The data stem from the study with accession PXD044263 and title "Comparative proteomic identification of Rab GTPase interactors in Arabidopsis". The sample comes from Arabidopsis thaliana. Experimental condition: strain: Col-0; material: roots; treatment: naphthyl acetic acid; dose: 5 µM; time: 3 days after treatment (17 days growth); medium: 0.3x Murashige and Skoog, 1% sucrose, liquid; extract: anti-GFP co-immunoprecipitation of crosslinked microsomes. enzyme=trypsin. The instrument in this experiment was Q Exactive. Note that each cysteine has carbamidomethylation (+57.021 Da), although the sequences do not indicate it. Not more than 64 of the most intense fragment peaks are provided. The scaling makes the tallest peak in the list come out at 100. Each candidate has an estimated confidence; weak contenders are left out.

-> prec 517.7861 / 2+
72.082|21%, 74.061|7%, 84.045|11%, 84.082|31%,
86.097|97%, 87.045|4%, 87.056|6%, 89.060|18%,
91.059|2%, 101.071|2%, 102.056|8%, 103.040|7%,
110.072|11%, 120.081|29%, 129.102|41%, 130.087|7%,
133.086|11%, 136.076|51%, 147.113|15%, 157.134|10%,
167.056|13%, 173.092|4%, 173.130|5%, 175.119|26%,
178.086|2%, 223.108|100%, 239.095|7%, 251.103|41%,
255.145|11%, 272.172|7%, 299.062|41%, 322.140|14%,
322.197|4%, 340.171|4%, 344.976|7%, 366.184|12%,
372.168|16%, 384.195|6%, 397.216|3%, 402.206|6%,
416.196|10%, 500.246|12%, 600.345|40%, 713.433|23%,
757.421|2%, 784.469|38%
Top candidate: SYAISQLPR [0.99]
Modifications: none | Calculated monoisotopic mass: 1033.5556 Da | Error: +1.9 ppm | Explained intensity: 55% | Bonds covered: 5 of 8 | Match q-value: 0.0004 | Protein match: Phospholipid-transporting ATPase 3 (ALA3, Q9XIE6) | Location: 1156-1164 | Taxon: Arabidopsis thaliana | Observed mass: 1033.558 Da | Order taken from the database: S1-Y2, S5-L7
Annotation: 84.05 = imm(Q-NH3), 86.10 = imm(L/I), 101.07 = imm(Q), 136.08 = imm(Y), 175.12 = y1, 223.11 = a2, 251.10 = b2, 255.15 = y2-NH3, 272.17 = y2, 322.14 = b3, 600.35 = y5, 713.43 = y6, 784.47 = y7